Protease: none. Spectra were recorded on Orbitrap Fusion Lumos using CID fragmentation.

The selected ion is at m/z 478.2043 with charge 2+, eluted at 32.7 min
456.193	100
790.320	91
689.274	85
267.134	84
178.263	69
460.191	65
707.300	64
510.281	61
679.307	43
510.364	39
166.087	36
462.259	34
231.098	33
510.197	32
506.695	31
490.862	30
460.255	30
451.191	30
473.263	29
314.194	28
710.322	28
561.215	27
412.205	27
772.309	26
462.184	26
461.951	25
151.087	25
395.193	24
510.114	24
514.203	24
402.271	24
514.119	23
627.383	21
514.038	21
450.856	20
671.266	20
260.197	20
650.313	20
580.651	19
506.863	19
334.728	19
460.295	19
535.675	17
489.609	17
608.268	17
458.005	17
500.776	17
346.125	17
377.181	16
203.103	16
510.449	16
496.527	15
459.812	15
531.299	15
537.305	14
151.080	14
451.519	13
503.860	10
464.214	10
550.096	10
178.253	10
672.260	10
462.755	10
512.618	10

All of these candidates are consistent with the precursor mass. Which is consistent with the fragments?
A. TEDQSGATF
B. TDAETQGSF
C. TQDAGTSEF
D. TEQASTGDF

Which one? A, TEDQSGATF. Counting the matched b and y ions gives 8 for A, 2 for B, 2 for C and 3 for D.

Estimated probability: 0.99
Ions assigned:
ion	m/z
y1	166.087
y2	267.134
y4	395.193
b2	231.098
b3	346.125
b5	561.215
b7	689.274
b8	790.320
y4-H2O	377.181
y5-H2O	464.214
y7-H2O	707.300
b7-H2O	671.266
b8-H2O	772.309
a2	203.103